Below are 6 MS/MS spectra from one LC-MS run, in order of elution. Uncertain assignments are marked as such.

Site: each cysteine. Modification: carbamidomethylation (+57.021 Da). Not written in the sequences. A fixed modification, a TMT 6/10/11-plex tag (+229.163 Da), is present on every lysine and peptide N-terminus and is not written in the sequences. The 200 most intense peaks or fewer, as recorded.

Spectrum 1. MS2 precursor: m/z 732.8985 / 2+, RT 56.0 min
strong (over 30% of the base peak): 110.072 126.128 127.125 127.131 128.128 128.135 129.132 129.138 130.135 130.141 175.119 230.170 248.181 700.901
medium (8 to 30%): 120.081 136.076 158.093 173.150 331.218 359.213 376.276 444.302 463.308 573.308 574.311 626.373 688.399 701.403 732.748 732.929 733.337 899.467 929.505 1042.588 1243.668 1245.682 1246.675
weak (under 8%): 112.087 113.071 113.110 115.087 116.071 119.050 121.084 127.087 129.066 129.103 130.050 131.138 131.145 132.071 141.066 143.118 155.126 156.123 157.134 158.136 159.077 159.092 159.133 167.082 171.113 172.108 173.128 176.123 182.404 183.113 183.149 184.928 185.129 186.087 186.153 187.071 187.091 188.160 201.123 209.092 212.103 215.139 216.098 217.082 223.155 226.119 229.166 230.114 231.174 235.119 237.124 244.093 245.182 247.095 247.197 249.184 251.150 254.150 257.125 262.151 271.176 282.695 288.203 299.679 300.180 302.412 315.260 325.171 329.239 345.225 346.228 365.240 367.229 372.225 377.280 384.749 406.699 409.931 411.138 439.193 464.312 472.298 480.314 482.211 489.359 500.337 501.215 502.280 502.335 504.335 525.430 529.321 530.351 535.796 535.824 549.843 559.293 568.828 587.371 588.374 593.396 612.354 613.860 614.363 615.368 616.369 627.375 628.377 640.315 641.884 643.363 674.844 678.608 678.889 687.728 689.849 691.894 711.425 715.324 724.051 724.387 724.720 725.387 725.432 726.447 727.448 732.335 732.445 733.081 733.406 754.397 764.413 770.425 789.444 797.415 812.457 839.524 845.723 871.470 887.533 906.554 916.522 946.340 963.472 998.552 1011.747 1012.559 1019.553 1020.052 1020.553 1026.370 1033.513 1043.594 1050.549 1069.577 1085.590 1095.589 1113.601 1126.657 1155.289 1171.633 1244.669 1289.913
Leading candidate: no confident match

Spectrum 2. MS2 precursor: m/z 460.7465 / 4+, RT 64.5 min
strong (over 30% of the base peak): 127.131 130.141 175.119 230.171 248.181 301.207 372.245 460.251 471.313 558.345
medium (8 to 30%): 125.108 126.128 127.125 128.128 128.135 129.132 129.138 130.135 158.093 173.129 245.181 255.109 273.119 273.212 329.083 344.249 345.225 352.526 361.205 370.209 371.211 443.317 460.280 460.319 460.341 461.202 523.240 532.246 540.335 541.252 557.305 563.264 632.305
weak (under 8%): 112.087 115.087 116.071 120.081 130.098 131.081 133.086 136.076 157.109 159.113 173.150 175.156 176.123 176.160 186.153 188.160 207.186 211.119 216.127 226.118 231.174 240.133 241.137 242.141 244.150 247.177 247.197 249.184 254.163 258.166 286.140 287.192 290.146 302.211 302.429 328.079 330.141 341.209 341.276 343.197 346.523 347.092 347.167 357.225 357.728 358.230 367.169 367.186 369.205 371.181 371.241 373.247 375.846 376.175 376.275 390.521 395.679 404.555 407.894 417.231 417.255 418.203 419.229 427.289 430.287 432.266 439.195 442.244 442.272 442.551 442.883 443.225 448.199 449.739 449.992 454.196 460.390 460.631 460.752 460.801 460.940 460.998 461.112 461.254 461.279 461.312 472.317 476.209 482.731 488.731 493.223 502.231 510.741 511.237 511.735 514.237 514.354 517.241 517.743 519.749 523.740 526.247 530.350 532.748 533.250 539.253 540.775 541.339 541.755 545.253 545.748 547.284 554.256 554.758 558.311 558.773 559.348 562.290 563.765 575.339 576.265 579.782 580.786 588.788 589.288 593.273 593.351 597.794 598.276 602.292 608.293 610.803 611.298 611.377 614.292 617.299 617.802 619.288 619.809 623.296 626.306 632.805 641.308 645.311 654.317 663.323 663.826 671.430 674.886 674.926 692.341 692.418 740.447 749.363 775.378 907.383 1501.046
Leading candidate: no reliable match

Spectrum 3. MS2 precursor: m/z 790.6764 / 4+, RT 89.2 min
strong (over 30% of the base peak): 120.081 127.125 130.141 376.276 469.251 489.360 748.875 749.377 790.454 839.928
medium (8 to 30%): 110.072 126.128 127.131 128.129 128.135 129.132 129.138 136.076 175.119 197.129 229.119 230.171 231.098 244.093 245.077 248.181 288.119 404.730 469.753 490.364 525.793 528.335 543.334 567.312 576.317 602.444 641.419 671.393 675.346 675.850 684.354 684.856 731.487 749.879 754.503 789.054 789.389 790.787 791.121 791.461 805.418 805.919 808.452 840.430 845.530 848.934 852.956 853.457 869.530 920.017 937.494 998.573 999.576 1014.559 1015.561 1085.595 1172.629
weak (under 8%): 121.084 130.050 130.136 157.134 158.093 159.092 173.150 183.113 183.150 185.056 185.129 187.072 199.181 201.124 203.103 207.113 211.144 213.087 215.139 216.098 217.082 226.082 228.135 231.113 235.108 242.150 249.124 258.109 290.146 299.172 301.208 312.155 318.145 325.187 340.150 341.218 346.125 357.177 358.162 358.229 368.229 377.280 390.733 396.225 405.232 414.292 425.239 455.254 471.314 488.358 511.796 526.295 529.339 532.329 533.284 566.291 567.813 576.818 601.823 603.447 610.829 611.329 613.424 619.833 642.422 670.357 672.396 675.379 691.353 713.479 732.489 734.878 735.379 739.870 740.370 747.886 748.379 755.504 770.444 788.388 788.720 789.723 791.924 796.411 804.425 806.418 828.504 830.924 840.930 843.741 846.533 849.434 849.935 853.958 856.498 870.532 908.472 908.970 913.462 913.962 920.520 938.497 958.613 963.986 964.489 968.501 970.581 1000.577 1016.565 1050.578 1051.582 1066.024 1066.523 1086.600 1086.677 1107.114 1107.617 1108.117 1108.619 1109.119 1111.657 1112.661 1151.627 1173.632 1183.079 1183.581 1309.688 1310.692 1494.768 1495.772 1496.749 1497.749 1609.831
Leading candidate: PNSPDQFQVRQQKVELGSIFNNR - 0.25; alternatively ALVAEM(ox)M(ox)ILAGEVAGHYGATNGLPLPFR - 0.10
Peak assignments (best match):
- 120.08: immonium F
- 130.14: tag reporter
- 127.13: tag reporter
- 230.17: tag ion
- 128.13: tag reporter
- 127.13: tag reporter
- 129.14: tag reporter
- 126.13: tag reporter
- 129.13: tag reporter
- 128.14: tag reporter
- 175.12: y1
- 808.45: y12-H2O 2+
- 130.14: tag reporter
- 158.09: y1-NH3
- 691.35: b10-NH3 2+
- 566.29: y10-NH3 2+
- 121.08: immonium F 13C

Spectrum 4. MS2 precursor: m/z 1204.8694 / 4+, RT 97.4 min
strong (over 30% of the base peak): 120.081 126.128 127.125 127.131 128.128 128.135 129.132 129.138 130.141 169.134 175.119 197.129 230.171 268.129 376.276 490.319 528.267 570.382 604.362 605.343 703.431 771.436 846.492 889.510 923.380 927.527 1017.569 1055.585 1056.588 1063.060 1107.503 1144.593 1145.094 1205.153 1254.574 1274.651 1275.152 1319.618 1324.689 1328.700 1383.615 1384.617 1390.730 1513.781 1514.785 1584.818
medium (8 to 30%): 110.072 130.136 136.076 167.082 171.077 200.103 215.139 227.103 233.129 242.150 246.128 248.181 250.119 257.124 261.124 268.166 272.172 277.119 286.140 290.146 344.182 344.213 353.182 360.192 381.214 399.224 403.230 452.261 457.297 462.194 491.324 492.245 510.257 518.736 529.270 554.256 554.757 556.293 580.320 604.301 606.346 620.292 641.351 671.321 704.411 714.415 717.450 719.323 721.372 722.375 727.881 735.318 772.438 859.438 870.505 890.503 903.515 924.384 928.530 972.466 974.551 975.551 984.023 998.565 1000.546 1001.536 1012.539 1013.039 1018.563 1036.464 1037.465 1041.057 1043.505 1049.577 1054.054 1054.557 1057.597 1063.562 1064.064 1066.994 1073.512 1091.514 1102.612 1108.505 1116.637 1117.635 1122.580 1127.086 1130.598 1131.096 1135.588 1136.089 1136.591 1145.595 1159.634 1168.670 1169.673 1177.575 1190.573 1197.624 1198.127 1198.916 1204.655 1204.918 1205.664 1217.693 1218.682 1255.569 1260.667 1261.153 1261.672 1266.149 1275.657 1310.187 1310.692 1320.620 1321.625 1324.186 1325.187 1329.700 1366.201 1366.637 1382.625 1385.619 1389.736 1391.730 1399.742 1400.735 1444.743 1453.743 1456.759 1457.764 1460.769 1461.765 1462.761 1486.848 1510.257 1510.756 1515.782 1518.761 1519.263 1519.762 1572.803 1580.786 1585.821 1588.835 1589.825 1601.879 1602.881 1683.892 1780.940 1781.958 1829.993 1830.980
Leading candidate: NILFEGAQGTLLDLDHGTYPYVTSSNPVAGGACIGAGVGPTIIDR - 0.90
Peak assignments:
- 771.44: y7
- 1055.59: y11
- 230.17: tag ion
- 127.13: tag reporter
- 175.12: y1
- 1144.59: b19 2+
- 127.13: tag reporter
- 1513.78: y16
- 1145.09: b19 2+ 13C
- 130.14: tag reporter
- 927.53: y9
- 129.13: tag reporter
- 1584.82: y17
- 128.13: tag reporter
- 129.14: tag reporter
- 169.13: int PV-CO
- 570.38: b3
- 1056.59: y11 13C
- 1514.79: y16 13C
- 128.14: tag reporter
- 1274.65: b21 2+
- 1328.70: y13
- 846.49: b5
- 126.13: tag reporter
- 1324.69: b22 2+ 13C
- 120.08: immonium F
- 1063.06: b18 2+
- 1275.15: b21 2+ 13C
- 197.13: int PV
- 457.30: b2
- 1585.82: y17 13C
- 1168.67: y12
- 717.45: b4
- 1135.59: b19-H2O 2+
- 1136.09: b19-H2O 2+ 13C
- 1519.26: b26 2+ 13C
- 974.55: b7
- 1324.19: b22 2+
- 714.42: y6
- 1063.56: b18 2+ 13C
- 1780.94: y19
- 1518.76: b26 2+
- 344.21: b1
- 1054.05: b18-H2O 2+
- 403.23: y3
- 1145.60: b19 2+ 13C2
- 772.44: y7 13C
- 1102.61: b8
- 277.12: int FE
- 261.12: int YP
- 998.57: y10
- 1054.56: b18-H2O 2+ 13C
- 136.08: immonium Y
- 1456.76: y15
- 928.53: y9 13C
- 110.07: immonium H
- 903.52: b6
- 1275.66: b21 2+ 13C2
- 290.15: y2
- 1519.76: b26 2+ 13C2
- 268.17: int PVA
- 1601.88: b13
- 1781.96: y19 13C
- 1829.99: b15
- 870.51: y8
- 1012.54: b17 2+
- 1329.70: y13 13C
- 1457.76: y15 13C
- 360.19: int PYV
- 1399.74: y14
- 233.13: int YP-CO
- 984.02: b16 2+
- 1057.60: y11 13C2
- 1136.59: b19-H2O 2+ 13C2
- 130.14: tag reporter
- 215.14: int TL
- 1169.67: y12 13C
- 1510.26: b26-NH3 2+
- 1510.76: b26-NH3 2+ 13C
- 1400.74: y14 13C
- 242.15: int IGA
- 1602.88: b13 13C
- 1325.19: b22 2+ 13C2
- 1486.85: b12
- 1683.89: y18
- 1013.04: b17 2+ 13C
- 1366.20: b23-NH3 2+
- 1266.15: b21-NH3 2+
- 975.55: b7 13C
- 1515.78: y16 13C2
- 257.12: int GAQ
- 1159.63: b9
- 1064.06: b18 2+ 13C2
- 200.10: int AQ

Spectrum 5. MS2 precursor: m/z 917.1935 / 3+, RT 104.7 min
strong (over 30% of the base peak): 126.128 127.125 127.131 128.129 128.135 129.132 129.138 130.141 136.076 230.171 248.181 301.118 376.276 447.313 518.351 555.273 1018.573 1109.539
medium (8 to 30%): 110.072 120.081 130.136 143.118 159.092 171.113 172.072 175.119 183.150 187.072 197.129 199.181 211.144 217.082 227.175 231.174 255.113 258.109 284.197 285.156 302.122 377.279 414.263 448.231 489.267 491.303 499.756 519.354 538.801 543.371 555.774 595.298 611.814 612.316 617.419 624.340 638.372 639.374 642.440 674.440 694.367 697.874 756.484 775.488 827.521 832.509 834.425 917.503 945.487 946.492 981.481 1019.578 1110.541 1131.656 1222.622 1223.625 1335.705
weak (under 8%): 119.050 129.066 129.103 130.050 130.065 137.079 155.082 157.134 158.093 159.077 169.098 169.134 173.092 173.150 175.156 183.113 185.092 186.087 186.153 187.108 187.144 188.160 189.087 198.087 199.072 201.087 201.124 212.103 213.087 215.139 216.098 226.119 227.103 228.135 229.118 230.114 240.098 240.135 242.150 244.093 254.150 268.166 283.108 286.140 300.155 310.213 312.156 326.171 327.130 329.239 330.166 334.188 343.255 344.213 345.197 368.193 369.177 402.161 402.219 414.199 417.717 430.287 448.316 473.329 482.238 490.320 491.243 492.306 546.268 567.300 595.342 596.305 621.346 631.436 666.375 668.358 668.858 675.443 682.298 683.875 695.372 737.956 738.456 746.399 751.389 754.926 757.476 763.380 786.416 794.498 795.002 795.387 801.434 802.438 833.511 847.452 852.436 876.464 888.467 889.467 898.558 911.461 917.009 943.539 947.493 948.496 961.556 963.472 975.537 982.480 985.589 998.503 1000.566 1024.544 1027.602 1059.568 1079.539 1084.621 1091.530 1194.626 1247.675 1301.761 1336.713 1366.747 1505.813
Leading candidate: none found

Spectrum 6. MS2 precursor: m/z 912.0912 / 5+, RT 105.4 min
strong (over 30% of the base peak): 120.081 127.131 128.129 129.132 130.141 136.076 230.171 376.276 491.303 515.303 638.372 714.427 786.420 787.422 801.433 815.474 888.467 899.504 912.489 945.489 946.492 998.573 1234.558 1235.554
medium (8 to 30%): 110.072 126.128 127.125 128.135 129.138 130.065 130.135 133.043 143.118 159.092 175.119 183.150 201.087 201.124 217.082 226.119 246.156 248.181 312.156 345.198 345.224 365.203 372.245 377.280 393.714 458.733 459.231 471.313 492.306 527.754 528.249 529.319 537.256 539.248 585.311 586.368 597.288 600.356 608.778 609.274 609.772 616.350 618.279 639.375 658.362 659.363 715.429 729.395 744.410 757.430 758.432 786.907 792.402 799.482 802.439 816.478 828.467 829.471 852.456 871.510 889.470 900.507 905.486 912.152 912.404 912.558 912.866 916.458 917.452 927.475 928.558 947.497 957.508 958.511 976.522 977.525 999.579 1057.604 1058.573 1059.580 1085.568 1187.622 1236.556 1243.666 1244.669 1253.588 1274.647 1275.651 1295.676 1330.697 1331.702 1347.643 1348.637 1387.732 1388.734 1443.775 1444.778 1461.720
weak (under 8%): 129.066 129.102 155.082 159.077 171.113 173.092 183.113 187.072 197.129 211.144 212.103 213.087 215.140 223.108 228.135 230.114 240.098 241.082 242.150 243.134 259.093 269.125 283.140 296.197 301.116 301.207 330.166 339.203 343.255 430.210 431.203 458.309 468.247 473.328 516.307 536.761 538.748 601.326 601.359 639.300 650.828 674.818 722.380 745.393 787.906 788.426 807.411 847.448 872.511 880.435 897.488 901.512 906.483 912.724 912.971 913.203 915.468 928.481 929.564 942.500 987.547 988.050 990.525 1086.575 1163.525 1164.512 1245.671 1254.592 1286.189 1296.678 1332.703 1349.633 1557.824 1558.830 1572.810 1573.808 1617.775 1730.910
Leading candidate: DWTEPEALQLEQIADTLALGRSLDQQNQLLQQQLQHR - 0.35
Peak assignments:
- 945.49: y15 2+
- 230.17: tag ion
- 129.13: tag reporter
- 127.13: tag reporter
- 130.14: tag reporter
- 128.13: tag reporter
- 126.13: tag reporter
- 175.12: y1
- 127.13: tag reporter
- 128.14: tag reporter
- 159.09: immonium W
- 129.14: tag reporter
- 1058.57: y17-NH3 2+
- 110.07: immonium H
- 130.14: tag reporter
- 345.20: b1
- 1387.73: y24 2+
- 1187.62: y20 2+
- 792.40: y6-NH3
- 1286.19: y22-NH3 2+
- 880.44: y14-NH3 2+
- 1572.81: y27 2+

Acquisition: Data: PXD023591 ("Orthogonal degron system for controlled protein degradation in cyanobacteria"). Taxonomy: Synechococcus elongatus PCC 7942 = FACHB-805. Sample conditions: strain: PCC 7942; method: TMT labelling, nanoLC-MS/MS Q Exactive HF-X, HCD DDA; mixed conditions: uninduced, 2 h induced, 4 h induced degron system (3 replicates each). Proteins were subjected to digestion with trypsin.